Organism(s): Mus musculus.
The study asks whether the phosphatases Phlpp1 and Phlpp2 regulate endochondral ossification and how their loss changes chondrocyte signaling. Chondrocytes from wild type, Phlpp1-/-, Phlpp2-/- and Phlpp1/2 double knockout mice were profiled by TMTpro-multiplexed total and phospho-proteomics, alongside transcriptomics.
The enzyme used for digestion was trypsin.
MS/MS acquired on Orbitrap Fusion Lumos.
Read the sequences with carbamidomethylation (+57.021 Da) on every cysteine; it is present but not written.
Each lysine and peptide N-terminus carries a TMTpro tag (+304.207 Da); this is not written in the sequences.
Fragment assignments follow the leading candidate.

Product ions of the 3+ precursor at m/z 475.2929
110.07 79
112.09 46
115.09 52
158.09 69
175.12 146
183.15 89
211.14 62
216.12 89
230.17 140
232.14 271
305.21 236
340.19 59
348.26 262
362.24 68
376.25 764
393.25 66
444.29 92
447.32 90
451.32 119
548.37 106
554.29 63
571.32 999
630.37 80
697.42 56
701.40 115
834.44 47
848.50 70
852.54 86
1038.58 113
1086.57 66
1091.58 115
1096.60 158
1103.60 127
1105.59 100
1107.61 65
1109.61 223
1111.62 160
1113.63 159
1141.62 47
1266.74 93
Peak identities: 112.09 imm R-17, 305.21 intact tag, 451.32 y1, 548.37 y2, 630.37 b2-17, 701.40 b3-17
Peptide matches:
  RWAASPK | 75%